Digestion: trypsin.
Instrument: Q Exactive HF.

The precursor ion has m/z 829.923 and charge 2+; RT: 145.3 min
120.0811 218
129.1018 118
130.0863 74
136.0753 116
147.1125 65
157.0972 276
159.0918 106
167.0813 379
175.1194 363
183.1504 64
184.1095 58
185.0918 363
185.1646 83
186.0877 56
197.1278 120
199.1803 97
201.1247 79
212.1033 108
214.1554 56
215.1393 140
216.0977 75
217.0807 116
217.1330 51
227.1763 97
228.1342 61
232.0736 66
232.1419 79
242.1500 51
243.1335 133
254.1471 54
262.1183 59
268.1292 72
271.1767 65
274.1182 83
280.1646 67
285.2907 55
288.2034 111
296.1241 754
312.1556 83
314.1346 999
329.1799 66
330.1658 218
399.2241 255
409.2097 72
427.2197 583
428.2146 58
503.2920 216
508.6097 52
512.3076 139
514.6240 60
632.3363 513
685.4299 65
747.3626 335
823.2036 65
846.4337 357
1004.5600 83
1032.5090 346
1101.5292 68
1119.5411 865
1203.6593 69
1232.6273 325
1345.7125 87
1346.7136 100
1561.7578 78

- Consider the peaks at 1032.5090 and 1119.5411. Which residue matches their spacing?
  The gap comes to 87.0321. The residue that fits is serine (S), residue mass 87.0320.

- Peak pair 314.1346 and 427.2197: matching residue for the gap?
  The gap is 113.0851, which matches leucine or isoleucine (L/I), residue mass 113.0841.

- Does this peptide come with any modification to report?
  The answer is no.

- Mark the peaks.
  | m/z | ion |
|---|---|
| 175.1194 | y1 |
| 288.2034 | y2 |
| 503.2920 | y4 |
| 632.3363 | y5 |
| 747.3626 | y6 |
| 846.4337 | y7 |
| 1032.5090 | y8 |
| 1119.5411 | y9 |
| 1232.6273 | y10 |
| 1345.7125 | y11 |
| 185.0918 | b2 |
| 314.1346 | b3 |
| 427.2197 | b4 |
| 271.1767 | y2-NH3 |
| 1101.5292 | y9-H2O |
| 167.0813 | b2-H2O |
| 296.1241 | b3-H2O |
| 409.2097 | b4-H2O |
| 157.0972 | a2 |
| 399.2241 | a4 |
| 199.1803 | internal LL-CO |
| 201.1247 | internal LS |
| 215.1393 | internal EL-CO |
| 216.0977 | internal TN |
| 217.0807 | internal SE |
| 227.1763 | internal LL |
| 228.1342 | internal NL |
| 243.1335 | internal EL |
| 274.1182 | internal SW |
| 312.1556 | internal SEL-H2O |
| 329.1799 | internal TNL |
| 330.1658 | internal SEL |
| 159.0918 | imm W |
| 1346.7136 | y11 13C |

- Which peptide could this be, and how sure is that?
  PSELLSWVDETNLR
Posterior probability: 99%

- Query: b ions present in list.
  b2, b3 and b4.

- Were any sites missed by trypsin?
  Zero.

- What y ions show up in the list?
  y1, y2, y4, y5, y6, y7, y8, y9, y10 and y11.

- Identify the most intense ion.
  The peak at m/z 314.1346 is assigned to b3, which represents the first 3 residues (PSE), charge 1+.